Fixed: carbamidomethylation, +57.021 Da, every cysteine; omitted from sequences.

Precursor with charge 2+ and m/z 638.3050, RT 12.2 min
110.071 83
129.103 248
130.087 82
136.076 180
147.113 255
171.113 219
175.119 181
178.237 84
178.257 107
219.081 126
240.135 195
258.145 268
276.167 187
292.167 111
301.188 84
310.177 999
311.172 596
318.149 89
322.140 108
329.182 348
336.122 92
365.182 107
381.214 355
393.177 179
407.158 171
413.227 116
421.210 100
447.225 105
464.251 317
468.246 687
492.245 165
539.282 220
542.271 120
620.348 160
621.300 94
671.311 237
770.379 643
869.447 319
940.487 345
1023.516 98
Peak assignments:
110.07,imm(H)
175.12,y(1)
276.17,y(2)
318.15,internal M[+15.9949]AV
336.12,b(3)
407.16,b(4)
413.23,y(3)
542.27,y(4)
671.31,y(5)
770.38,y(6)
869.45,y(7)
940.49,y(8)
1023.52,y(9)-CH4SO
Matches: {"STM[+15.9949]AVVEEHTR": "99%"}
Molecular formula: C51H86N16O20S; Calculated monoisotopic mass: 1274.5925 Da; Precursor error: +2.3 ppm; Matched intensity: 29%; Bond coverage: 8 of 10

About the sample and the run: The sample derives from Moorella thermoacetica ATCC 39073. Recorded for this sample: strain: ATCC 39073. Digested with trypsin. Fragmentation by HCD; spectra measured on Orbitrap Fusion Lumos.